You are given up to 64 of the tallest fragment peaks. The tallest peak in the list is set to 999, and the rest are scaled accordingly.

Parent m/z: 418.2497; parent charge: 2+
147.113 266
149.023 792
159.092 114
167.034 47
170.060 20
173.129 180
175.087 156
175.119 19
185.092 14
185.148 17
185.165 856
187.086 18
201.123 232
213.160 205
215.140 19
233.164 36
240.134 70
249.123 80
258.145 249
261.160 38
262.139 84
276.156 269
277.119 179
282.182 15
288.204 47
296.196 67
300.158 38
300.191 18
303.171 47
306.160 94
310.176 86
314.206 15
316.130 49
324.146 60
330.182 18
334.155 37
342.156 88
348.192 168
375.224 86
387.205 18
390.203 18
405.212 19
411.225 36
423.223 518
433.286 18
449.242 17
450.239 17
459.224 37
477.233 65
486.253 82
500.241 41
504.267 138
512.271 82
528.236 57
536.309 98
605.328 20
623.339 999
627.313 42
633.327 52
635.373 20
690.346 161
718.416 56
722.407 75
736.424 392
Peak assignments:
ion	m/z
y5	623.339
a2	185.165
y3	423.223
y6	736.424
y2	276.156
y1	147.113
y2-H2O	258.145
internal LS	201.123
b2	213.160
internal LS-CO	173.129
internal FE	277.119
internal SLF	348.192
y4	536.309
internal FE-CO	249.123
internal LSL-H2O	296.196
internal SLFE	477.233
y6-H2O	718.416
y5-H2O 2+	303.171
internal LF	261.160
internal LF-CO	233.164
y5-H2O	605.328
y3-H2O	405.212
internal LFE	390.203
internal SLF-H2O	330.182
b3	300.191
b3-H2O	282.182
internal LSL	314.206
Candidate sequences: {"VLSLFEK": 0.99}
Matched intensity: 64% | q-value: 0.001 | Measured neutral mass: 834.485 Da

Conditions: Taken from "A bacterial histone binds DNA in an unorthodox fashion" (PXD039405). The sample: organism: Bdellovibrio bacteriovorus; material: cells; extract: whole cell extract; method: Q Exactive, HCD, 120 min gradient. The protein sample was treated with trypsin for digestion. Acquired with HCD fragmentation.